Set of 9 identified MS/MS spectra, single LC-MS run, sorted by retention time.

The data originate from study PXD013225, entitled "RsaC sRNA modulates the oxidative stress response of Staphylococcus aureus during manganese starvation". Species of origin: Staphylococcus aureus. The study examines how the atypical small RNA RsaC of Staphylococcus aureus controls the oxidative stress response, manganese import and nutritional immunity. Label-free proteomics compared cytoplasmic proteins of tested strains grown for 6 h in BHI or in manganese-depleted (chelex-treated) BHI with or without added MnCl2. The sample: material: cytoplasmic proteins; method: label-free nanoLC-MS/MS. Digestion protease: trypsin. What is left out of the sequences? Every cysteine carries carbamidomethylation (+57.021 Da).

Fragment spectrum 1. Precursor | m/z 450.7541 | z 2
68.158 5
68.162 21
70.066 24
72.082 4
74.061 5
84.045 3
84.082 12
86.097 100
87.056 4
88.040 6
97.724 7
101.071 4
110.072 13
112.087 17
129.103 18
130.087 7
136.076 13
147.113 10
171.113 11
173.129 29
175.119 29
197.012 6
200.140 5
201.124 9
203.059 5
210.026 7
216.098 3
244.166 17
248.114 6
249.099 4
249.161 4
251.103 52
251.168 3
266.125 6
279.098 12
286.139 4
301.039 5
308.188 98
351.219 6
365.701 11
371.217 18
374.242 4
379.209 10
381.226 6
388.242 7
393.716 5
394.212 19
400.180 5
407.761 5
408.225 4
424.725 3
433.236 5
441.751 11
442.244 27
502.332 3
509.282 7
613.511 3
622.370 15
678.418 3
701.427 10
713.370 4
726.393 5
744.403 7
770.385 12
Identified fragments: [(86.097, "immonium L/I"), (87.056, "immonium N"), (88.040, "immonium D"), (112.087, "immonium R-NH3"), (171.113, "b2"), (175.119, "y1"), (251.168, "y4^2"), (286.139, "b3"), (308.188, "y5^2"), (365.701, "y6^2"), (371.217, "y3-NH3"), (388.242, "y3"), (394.212, "y7^2"), (400.180, "b4"), (441.751, "parent-H2O^2"), (442.244, "parent-NH3^2"), (713.370, "y6-NH3"), (726.393, "b7"), (770.385, "y7-NH3")]
Potential peptides:
- LGDNIGRR [confident, 99%]
Formula: C36H65N15O12 | Monoisotopic mass: 899.4937 Da | Error: -0.1 ppm | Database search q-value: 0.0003

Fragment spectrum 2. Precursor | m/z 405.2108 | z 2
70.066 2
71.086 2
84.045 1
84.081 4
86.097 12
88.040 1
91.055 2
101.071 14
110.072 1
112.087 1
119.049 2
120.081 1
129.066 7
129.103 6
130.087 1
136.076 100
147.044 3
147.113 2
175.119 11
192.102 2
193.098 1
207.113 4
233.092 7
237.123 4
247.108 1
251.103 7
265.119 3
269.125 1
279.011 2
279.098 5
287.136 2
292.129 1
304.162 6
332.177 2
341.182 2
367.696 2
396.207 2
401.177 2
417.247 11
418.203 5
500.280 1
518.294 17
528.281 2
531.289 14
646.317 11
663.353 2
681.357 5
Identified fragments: [(84.045, "immonium E-H2O"), (86.097, "immonium L/I"), (101.071, "a2"), (112.087, "immonium R-NH3"), (129.066, "b2"), (136.076, "immonium Y"), (175.119, "y1"), (237.123, "internal YT-CO"), (247.108, "internal YT-H2O"), (265.119, "internal YT"), (287.136, "y2-NH3"), (292.129, "b3"), (304.162, "y2"), (332.177, "y5-H2O^2"), (341.182, "y5^2"), (367.696, "y6-H2O^2"), (396.207, "parent-H2O^2"), (417.247, "y3"), (500.280, "y4-H2O"), (518.294, "y4"), (663.353, "y5-H2O"), (681.357, "y5")]
Potential peptides:
- GAYTIER [confident, 99%]
Formula: C35H56N10O12 | Monoisotopic mass: 808.4079 Da | Error: -1.1 ppm | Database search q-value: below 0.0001 | Taxon: Staphylococcus aureus

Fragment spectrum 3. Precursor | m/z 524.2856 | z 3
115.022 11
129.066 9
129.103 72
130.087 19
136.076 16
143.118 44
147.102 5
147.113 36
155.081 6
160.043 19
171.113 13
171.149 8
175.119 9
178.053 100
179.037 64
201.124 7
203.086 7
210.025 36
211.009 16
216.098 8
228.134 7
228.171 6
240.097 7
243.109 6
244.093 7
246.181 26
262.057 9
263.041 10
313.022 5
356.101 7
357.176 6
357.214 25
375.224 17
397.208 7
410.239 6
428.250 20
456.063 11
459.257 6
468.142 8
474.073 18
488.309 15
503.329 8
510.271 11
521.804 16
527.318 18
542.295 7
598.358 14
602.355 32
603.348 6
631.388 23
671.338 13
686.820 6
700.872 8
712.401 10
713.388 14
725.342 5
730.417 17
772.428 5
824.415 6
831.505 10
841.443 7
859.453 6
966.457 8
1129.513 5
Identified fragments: [(129.103, "y1-H2O"), (130.087, "y1-NH3"), (143.118, "a2"), (147.113, "y1"), (171.113, "b2"), (228.171, "y2-H2O"), (246.181, "y2"), (357.176, "internal NIE"), (357.214, "y3-H2O"), (375.224, "y3"), (410.239, "b4-H2O"), (428.250, "b4"), (488.309, "y4"), (527.318, "b5"), (598.358, "b6"), (602.355, "y5"), (700.872, "y12^2"), (712.401, "b7"), (713.388, "y6-NH3"), (730.417, "y6"), (824.415, "b8-NH3"), (841.443, "b8"), (859.453, "y7")]
Potential peptides:
- AVKEVANEQNIEVK [confident, 99%]
Formula: C67H115N19O24 | Monoisotopic mass: 1569.8362 Da | Error: -0.8 ppm | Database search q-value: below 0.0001

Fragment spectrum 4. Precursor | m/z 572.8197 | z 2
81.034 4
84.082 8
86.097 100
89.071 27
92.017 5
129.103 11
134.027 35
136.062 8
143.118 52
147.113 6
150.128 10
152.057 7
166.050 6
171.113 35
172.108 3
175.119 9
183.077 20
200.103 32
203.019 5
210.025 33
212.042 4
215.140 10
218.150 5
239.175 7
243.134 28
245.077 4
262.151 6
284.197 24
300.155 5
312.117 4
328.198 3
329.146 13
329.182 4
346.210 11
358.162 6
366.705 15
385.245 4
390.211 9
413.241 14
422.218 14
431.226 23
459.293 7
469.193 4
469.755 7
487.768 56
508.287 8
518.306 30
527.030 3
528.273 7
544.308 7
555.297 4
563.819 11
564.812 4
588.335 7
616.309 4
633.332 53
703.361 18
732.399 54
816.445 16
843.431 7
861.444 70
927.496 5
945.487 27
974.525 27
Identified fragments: [(84.082, "immonium K-NH3"), (86.097, "immonium L/I"), (143.118, "a2"), (171.113, "b2"), (175.119, "y1"), (215.140, "internal LE-CO"), (243.134, "internal LE"), (262.151, "y2"), (284.197, "b3"), (366.705, "y6^2"), (385.245, "a4"), (390.211, "y3"), (413.241, "b4"), (422.218, "y7-H2O^2"), (431.226, "y7^2"), (487.768, "y8^2"), (518.306, "y4"), (544.308, "y9^2"), (563.819, "parent-H2O^2"), (616.309, "y5-NH3"), (633.332, "y5"), (732.399, "y6"), (843.431, "y7-H2O"), (861.444, "y7"), (974.525, "y8")]
Potential peptides:
- GLLEVDKQSR [confident, 99%]
Formula: C48H85N15O17 | Monoisotopic mass: 1143.6248 Da | Error: +0.1 ppm | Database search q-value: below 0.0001
Likely also present: AQELDELQAK, charge 2, m/z 572.80; its peaks: y1 147.113, b2 200.103, y2 218.150, b3 329.146, y3 346.210, y4 459.293, y5 588.335, y6 703.361, y7 816.445, y8 945.487

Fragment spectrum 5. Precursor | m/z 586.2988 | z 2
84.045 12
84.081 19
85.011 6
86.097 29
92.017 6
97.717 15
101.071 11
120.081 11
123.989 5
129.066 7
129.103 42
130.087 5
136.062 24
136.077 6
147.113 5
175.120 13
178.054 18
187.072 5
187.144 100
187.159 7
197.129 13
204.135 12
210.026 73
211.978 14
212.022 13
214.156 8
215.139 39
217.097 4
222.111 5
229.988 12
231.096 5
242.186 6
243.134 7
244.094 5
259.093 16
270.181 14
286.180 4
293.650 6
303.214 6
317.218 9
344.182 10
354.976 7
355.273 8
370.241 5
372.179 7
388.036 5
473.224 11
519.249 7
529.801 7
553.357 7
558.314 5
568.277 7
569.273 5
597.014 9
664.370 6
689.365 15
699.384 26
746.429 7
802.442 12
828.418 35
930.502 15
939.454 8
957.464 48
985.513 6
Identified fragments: [(84.045, "immonium E-H2O"), (86.097, "immonium L/I"), (175.120, "y1"), (187.144, "a2"), (197.129, "b2-H2O"), (215.139, "b2"), (293.650, "y5^2"), (344.182, "b3"), (372.179, "internal LEE"), (473.224, "b4"), (568.277, "y5-H2O"), (569.273, "y5-NH3"), (699.384, "y6"), (828.418, "y7"), (939.454, "y8-H2O"), (957.464, "y8")]
Potential peptides:
- TLEELPENAR [confident, 99%]
Formula: C49H82N14O19 | Monoisotopic mass: 1170.5881 Da | Error: -4.3 ppm | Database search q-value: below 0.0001 | Taxon: Staphylococcus aureus

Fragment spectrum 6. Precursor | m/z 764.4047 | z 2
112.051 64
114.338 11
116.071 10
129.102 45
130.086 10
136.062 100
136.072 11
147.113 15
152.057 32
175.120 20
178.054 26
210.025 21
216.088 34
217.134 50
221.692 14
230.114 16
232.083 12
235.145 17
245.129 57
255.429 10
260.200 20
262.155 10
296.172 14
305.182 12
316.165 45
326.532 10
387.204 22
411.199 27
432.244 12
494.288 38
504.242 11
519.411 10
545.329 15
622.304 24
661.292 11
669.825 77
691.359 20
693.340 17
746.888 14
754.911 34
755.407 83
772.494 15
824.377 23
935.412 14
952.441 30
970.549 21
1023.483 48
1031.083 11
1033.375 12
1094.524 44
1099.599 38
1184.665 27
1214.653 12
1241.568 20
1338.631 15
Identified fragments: [(129.102, "y1-H2O"), (130.086, "y1-NH3"), (147.113, "y1"), (260.200, "y2"), (296.172, "b3-H2O"), (411.199, "b4-H2O"), (432.244, "y4"), (545.329, "y5"), (691.359, "b13^2"), (755.407, "parent-H2O^2"), (772.494, "y7"), (1099.599, "y10")]
Potential peptides:
- QGKDPDDVKIGDLK [fairly confident, 90%]
Formula: C65H110N18O24 | Monoisotopic mass: 1526.7940 Da | Error: +0.5 ppm | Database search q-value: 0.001

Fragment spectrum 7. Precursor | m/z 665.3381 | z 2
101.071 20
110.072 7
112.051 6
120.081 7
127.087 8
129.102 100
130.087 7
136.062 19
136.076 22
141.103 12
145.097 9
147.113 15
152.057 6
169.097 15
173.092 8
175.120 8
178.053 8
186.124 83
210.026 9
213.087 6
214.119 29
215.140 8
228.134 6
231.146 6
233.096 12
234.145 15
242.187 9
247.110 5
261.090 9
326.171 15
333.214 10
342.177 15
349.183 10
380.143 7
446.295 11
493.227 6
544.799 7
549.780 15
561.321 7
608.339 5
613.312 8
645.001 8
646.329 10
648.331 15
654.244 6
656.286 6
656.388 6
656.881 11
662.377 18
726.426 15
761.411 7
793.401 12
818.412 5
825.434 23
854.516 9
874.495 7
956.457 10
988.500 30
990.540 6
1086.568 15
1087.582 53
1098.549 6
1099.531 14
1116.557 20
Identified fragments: [(101.071, "immonium Q"), (129.102, "y1-H2O"), (130.087, "y1-NH3"), (136.076, "immonium Y"), (147.113, "y1"), (186.124, "a2"), (214.119, "b2"), (234.145, "y2"), (333.214, "y3"), (342.177, "b3"), (380.143, "internal YTD"), (446.295, "y4"), (493.227, "internal YTDI"), (549.780, "y9-H2O^2"), (561.321, "y5"), (662.377, "y6"), (825.434, "y7"), (988.500, "y8"), (1098.549, "y9-H2O"), (1099.531, "y9-NH3"), (1116.557, "y9")]
Potential peptides:
- NVQYYTDIVSK [confident, 99%]
Formula: C60H92N14O20 | Monoisotopic mass: 1328.6612 Da | Error: +0.3 ppm | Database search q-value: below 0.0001

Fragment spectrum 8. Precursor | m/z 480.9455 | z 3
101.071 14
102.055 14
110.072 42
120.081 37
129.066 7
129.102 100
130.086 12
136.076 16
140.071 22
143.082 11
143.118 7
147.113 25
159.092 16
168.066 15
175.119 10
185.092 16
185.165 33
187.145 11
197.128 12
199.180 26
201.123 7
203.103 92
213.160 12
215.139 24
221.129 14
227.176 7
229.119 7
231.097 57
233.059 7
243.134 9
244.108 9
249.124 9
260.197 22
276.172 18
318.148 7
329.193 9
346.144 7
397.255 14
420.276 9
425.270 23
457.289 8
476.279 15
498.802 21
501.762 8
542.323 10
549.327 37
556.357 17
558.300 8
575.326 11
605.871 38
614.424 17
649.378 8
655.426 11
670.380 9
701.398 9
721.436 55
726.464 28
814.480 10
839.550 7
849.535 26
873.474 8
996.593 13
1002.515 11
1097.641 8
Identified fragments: [(102.055, "immonium E"), (110.072, "immonium H"), (120.081, "immonium F"), (129.102, "y1-H2O"), (130.086, "y1-NH3"), (147.113, "y1"), (187.145, "internal IT-CO"), (197.128, "internal IT-H2O"), (203.103, "a2"), (215.139, "internal IT"), (221.129, "internal TF-CO"), (231.097, "b2"), (243.134, "internal EI"), (249.124, "internal TF"), (260.197, "y2"), (276.172, "internal FK"), (397.255, "y3"), (425.270, "y8^2"), (498.802, "y9^2"), (549.327, "y10^2"), (605.871, "y11^2"), (721.436, "y7"), (849.535, "y8"), (996.593, "y9"), (1097.641, "y10")]
Potential peptides:
- TEITFKGGPIHLK [confident, 99%]
Formula: C67H109N17O18 | Monoisotopic mass: 1439.8136 Da | Error: +0.7 ppm | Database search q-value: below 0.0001 | Taxon: Staphylococcus aureus

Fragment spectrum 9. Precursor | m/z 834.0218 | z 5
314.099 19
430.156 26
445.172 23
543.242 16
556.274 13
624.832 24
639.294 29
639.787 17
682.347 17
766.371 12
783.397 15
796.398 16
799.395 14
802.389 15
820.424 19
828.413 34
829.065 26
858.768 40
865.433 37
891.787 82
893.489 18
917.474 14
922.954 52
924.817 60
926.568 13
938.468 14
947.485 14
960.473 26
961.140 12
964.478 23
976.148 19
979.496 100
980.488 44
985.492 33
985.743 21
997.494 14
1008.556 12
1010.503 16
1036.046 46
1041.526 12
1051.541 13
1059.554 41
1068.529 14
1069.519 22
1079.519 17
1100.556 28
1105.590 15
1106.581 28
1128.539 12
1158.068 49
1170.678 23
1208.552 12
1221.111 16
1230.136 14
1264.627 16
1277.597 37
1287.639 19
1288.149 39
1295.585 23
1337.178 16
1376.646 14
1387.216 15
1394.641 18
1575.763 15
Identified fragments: [(624.832, "y10^2"), (639.294, "b13-H2O^2"), (639.787, "b13-NH3^2"), (682.347, "y11^2"), (820.424, "y21^3"), (858.768, "y22^3"), (865.433, "b9"), (891.787, "y23^3"), (924.817, "y24^3"), (964.478, "b10"), (1059.554, "y18^2"), (1079.519, "b11"), (1208.552, "b12"), (1221.111, "y21-H2O^2"), (1230.136, "y21^2"), (1277.597, "b13-H2O"), (1287.639, "y22^2"), (1288.149, "y22^2 isotope"), (1295.585, "b13"), (1337.178, "y23^2"), (1376.646, "b14-H2O"), (1394.641, "b14"), (1575.763, "y13")]
Potential peptides:
- DLSNAGAHVVDESVVVDNNIVTSRVPDDLDDFNREIVK [fairly confident, 90%]
Formula: C177H285N51O65 | Monoisotopic mass: 4165.0564 Da | Error: +3.9 ppm | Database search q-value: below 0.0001 | Taxon: Staphylococcus aureus